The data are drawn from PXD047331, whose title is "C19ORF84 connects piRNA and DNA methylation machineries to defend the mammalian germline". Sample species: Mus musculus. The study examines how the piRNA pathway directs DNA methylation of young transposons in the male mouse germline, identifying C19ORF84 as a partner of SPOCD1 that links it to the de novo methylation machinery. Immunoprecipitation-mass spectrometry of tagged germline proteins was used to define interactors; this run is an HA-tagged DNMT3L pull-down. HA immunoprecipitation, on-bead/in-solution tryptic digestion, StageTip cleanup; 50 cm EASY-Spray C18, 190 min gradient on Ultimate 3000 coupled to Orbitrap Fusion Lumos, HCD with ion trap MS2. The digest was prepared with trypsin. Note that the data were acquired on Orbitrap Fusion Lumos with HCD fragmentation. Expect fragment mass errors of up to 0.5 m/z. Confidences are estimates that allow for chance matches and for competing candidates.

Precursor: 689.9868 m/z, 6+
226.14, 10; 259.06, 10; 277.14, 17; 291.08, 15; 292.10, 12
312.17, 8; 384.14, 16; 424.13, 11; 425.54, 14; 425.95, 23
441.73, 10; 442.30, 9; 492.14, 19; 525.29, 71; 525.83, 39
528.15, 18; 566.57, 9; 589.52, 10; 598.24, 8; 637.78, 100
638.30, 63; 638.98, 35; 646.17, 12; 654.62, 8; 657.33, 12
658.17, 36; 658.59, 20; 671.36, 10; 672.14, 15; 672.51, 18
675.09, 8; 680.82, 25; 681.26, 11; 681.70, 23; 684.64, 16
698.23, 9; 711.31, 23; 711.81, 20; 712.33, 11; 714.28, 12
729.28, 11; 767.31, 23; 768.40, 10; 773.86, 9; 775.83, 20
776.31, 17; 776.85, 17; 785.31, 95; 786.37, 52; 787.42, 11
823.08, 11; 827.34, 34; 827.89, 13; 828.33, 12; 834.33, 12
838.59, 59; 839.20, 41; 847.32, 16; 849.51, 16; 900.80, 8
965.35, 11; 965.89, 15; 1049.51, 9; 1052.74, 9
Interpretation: GSGEKPASAPVDDTESLHSQGEEEFEM[Oxidation]PQPPHGHVLHR (confidence 90%)
PTMs: oxidation on M27 | Precursor error: -0.1 ppm | Matched intensity: 27% | Bond coverage: 7 of 37 | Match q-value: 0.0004
Fragment ions:
y2 312.17
b10++ 441.73
y9++ 525.29
y10++ 589.52
y11++ 637.78
b8 714.28
b9 785.31
b9 isotope 786.37
y9 1049.51